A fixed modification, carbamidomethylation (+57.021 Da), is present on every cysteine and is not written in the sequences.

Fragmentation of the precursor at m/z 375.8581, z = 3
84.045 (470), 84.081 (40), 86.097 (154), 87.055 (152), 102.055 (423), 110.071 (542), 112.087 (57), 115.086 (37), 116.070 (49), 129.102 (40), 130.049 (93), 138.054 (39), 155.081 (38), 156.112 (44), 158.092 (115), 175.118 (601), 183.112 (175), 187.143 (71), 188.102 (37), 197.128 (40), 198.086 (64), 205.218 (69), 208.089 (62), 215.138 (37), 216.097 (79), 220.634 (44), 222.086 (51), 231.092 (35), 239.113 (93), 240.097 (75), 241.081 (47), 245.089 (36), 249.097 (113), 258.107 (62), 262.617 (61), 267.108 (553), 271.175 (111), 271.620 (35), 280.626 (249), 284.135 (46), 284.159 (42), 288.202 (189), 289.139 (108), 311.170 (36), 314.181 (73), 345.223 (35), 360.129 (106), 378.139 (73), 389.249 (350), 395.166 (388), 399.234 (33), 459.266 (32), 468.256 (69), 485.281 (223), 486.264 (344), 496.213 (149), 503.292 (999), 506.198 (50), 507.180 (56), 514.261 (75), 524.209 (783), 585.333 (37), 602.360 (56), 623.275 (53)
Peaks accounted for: E-H2O immonium = 84.045, L/I immonium = 86.097, N immonium = 87.055, E immonium = 102.055, H immonium = 110.071, R-NH3 immonium = 112.087, y1-NH3 = 158.092, y1 = 175.118, internal TL-CO = 187.143, internal NT-CO = 188.102, internal TL-H2O = 197.128, b3^2 = 198.086, internal TL = 215.138, internal NT = 216.097, a2 = 239.113, internal EQ-H2O = 240.097, b2-H2O = 249.097, internal EQ = 258.107, b2 = 267.108, y2-NH3 = 271.175, y2 = 288.202, b3-NH3 = 378.139, y3 = 389.249, b3 = 395.166, y4-H2O = 485.281, y4-NH3 = 486.264, a4 = 496.213, y4 = 503.292, b4-H2O = 506.198, b4-NH3 = 507.180, b4 = 524.209, y5-NH3 = 585.333, y5 = 602.360, b5 = 623.275
What it could be:
* HEQEVNTLR (confidence 99%)
Formula: C46H76N16O17
Calculated mass: 1124.5574 Da
Mass error: -4.4 ppm
Bond coverage: 7 of 8
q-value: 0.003
Species: Mus musculus
Precursor neutral mass: 1124.552 Da
Cleavage: one end was not made by the enzyme

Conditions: This one is from Mus musculus. Protease: trypsin. Instrument used: Q Exactive. Fragmentation used: HCD.